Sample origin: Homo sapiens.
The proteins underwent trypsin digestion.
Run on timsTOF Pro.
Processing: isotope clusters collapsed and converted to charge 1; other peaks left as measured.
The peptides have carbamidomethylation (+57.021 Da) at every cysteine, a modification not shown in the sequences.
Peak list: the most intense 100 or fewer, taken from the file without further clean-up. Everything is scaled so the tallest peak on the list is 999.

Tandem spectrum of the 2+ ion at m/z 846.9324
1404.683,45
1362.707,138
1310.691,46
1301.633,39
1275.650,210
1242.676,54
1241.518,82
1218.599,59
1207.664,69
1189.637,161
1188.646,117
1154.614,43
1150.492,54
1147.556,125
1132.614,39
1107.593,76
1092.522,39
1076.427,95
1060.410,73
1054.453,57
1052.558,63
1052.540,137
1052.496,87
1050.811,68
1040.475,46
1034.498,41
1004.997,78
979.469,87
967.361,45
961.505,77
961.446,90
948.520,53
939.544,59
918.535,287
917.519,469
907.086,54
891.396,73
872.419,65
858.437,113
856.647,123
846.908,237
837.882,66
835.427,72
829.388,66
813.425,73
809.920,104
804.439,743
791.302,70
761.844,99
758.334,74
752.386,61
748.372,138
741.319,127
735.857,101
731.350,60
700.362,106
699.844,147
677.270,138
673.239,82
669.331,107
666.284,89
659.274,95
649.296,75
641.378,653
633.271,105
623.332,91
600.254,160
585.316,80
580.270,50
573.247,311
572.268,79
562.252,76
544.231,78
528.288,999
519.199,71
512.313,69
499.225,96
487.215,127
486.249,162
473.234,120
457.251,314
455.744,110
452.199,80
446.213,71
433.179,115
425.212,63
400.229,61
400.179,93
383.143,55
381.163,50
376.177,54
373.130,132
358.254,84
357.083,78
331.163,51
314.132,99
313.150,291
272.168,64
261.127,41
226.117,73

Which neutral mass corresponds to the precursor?
Applying (m/z − 1.00728) × 2 yields 1691.850 Da.

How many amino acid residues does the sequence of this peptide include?
17 residues long.

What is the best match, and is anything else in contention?
#1 SATASSGDVLYIAGQPR	99%

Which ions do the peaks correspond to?
y5 at 528.288 | y7 at 804.439 | y6 at 641.378 | y8 at 917.519 | y4 at 457.251 | b4-H2O at 313.150 | y12 at 1275.650 | y13 at 1362.707 | b8 at 677.270 | b6-H2O at 487.215 | b12-H2O at 1147.556 | y11 at 1188.646 | b8-H2O at 659.274 | b5-H2O at 400.179 | b11 at 1052.496 | b7-H2O at 544.231 | b7 at 562.252 | b9-H2O at 758.334 | internal-QP at 226.117 | y2 at 272.168 | y3 at 400.229 | b13-H2O at 1218.599 | b4 at 331.163 | b15-NH3 at 1404.683 | b11-H2O at 1034.498

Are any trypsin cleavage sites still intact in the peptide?
No missed sites.

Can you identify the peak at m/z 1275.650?
m/z 1275.650 represents y12, namely the last 12 residues (SGDVLYIAGQPR), charge 1+.

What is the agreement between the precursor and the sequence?
+1.4 ppm, based on a calculated m/z of 846.9312.